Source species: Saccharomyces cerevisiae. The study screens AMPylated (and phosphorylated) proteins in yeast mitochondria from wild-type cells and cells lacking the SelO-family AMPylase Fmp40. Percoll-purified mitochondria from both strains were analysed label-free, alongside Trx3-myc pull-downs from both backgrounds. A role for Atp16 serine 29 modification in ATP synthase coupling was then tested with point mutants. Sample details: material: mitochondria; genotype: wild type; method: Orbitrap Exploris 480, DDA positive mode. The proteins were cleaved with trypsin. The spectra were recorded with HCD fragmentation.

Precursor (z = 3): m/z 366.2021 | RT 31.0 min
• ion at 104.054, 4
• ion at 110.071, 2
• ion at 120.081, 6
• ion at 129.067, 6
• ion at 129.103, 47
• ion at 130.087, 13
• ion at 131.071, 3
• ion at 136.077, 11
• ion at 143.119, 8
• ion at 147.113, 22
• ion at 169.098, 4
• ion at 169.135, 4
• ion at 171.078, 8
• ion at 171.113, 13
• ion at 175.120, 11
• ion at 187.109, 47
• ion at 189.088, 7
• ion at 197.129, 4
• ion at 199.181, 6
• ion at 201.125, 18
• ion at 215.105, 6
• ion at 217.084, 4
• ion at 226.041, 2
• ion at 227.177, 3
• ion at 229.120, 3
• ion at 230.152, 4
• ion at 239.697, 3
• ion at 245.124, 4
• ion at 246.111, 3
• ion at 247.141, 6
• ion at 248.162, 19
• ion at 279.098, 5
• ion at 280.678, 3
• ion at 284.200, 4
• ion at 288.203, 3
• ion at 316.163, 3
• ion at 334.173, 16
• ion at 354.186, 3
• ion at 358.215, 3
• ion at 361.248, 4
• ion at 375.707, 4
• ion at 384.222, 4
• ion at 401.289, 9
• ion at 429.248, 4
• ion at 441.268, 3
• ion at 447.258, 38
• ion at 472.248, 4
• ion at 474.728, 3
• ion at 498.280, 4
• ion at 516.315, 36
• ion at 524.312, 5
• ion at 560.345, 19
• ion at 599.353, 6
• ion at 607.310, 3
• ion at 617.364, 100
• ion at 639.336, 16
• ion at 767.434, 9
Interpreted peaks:
  147.11 y1 +K
  248.16 y2 +T
  361.25 y3 +I
  524.31 y4 +Y
  639.34 y5 +D
  767.43 y6 +K
  384.22 y6^2
  498.28 y8^2 +DL
  217.08 b2 +TD
  129.10 y1-H2O
  130.09 y1-NH3
  230.15 y2-H2O
  375.71 y6-NH3^2
  189.09 a2
  136.08 immonium Y
Candidates:
- TDLKDYITK - 0.99
PTMs: none; Source protein: Mitochondrial-processing peptidase subunit beta (MAS1, P10507); Position in protein: 193-201; Species: Saccharomyces cerevisiae; Precursor neutral mass: 1095.584 Da